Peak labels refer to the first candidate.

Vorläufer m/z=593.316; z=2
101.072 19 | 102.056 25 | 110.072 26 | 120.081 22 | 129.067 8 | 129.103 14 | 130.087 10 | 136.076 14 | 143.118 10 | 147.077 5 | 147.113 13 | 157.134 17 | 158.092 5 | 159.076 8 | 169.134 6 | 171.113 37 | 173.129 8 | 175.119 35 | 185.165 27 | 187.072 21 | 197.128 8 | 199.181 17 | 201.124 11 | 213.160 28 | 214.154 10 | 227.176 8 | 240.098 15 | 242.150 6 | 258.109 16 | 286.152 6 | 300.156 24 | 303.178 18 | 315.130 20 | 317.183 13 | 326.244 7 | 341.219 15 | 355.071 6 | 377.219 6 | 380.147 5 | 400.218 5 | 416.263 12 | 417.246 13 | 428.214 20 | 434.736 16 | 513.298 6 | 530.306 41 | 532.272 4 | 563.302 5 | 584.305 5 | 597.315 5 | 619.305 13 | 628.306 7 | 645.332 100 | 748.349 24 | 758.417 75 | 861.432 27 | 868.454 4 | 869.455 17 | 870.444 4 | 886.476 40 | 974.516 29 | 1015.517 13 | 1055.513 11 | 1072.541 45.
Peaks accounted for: {"y1": 175.119, "y2": 303.178, "y3": 416.263, "y4": 530.306, "y5": 645.332, "y6": 758.417, "y7": 886.476, "y8": 1015.517, "y9": 1072.541, "b2": 171.113, "b3": 300.156, "b4": 428.214, "y1-NH3": 158.092, "y2-NH3": 286.152, "y5-NH3": 628.306, "y7-NH3": 869.455, "y7-H2O^2+": 434.736, "y9-NH3": 1055.513, "a2": 143.118, "a4": 400.218, "precursor-H2O^2+": 584.305, "internal GE-CO": 159.076, "internal GE": 187.072, "internal QI-CO": 214.154, "internal EQ-H2O": 240.098, "internal QI": 242.150, "internal EQ": 258.109, "internal GEQ": 315.130, "Q immonium": 101.072, "E immonium": 102.056}
Peptide: LGEQIDNLQR, 99%
Mods: none
Elemental formula: C49H84N16O18
Intensity explained: 61%
Bond coverage: 9 of 9
Termini: one end was not made by the enzyme

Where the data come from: The sample derives from Homo sapiens. Experimental condition: run type: pooled QC; method: Q Exactive HF-X, label-free data-dependent acquisition, unfractionated. The peptides result from digestion with trypsin. The fragmentation method was HCD.